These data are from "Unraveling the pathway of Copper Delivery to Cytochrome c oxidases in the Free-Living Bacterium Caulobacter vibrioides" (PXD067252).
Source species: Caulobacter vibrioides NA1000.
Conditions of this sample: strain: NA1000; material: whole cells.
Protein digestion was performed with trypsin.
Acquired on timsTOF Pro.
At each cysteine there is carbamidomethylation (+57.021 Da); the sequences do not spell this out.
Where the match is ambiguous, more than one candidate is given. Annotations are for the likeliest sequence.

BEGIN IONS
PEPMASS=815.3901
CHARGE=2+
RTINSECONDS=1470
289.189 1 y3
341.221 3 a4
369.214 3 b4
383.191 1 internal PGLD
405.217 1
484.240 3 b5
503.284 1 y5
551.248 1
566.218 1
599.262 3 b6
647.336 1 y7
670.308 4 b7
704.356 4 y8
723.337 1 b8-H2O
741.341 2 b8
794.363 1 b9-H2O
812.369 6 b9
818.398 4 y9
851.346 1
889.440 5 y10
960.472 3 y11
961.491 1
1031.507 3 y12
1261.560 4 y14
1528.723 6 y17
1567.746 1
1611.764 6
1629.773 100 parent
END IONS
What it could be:
  TPGLDDAAANGGSVDAAK (confidence 0.99)
Modifications: none
Chemical formula: C66H108N20O28
Theoretical neutral mass: 1628.7642 Da
Error: +0.9 ppm
Intensity explained: 92%
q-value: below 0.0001
Neutral mass: 1628.766 Da
Residues whose order the peaks leave open: P2-L4, G12-S13, V14-D15, A16-K18